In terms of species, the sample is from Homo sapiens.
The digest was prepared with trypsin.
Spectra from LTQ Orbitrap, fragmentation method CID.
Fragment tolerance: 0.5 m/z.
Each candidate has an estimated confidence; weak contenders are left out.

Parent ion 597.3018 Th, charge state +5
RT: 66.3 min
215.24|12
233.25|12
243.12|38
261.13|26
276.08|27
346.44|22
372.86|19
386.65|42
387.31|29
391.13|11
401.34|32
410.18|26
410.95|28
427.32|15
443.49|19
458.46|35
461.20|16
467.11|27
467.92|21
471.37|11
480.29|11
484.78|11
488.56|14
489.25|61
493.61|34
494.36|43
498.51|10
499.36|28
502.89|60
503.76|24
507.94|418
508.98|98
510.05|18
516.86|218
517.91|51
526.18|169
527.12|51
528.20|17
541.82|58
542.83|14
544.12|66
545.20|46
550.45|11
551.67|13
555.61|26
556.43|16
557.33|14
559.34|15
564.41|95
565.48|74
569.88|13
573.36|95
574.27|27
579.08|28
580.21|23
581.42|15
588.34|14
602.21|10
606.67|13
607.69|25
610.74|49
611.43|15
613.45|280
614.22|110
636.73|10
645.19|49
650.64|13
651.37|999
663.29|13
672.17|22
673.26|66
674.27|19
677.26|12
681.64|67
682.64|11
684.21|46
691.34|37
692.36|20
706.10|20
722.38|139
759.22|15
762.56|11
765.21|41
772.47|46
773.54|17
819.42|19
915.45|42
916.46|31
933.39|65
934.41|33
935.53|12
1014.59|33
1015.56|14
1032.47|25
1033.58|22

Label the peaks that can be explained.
{"243.12": "b2-H2O", "261.13": "b2", "516.86": "b9++", "526.18": "b5-H2O", "527.12": "b5-H2O M+1", "544.12": "b5", "573.36": "b10++", "613.45": "y17+++", "651.37": "y18+++", "673.26": "b6-H2O", "691.34": "b6", "692.36": "b6 M+1", "722.38": "y20+++", "915.45": "b8-H2O", "933.39": "b8", "934.41": "b8 M+1", "1032.47": "b9"}

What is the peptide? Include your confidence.
EMPSVFQNVLGSAVLSPAHKDTQDFHK
Estimated probability: 0.99
Other contenders: none close

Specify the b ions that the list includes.
b2, b5, b6, b8, b9 and b10.